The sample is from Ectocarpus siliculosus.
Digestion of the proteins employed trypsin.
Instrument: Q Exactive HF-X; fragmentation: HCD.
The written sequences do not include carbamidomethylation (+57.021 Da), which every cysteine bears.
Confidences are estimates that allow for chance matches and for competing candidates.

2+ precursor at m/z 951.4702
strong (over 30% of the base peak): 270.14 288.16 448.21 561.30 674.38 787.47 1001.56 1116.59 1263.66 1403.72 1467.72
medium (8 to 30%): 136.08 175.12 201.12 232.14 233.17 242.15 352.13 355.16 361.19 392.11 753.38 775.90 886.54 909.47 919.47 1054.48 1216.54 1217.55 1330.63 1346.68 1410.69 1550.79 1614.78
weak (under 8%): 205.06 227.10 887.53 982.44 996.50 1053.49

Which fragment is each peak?
175.12 -> y1 | 232.14 -> y2 | 361.19 -> y3 | 448.21 -> y4 | 561.30 -> y5 | 674.38 -> y6 | 787.47 -> y7 | 886.54 -> y8 | 1001.56 -> y9 | 1116.59 -> y10 | 1263.66 -> y11 | 1410.69 -> y12 | 1467.72 -> y13 | 1614.78 -> y14 | 288.16 -> b3 | 1403.72 -> y13-CH4SO | 1550.79 -> y14-CH4SO | 270.14 -> b3-H2O | 919.47 -> precursor-CH4SO(2+) | 201.12 -> int. SI | 205.06 -> int. GM(ox) | 352.13 -> int. FGM(ox)

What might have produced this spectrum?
{"SSIFGM(ox)FDDVLLLSEGR": "99%"}

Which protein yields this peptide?
White-brown-complex ABC transporter family (Partial) (Esi_0030_0093, D8LKI7), residues 231 to 247.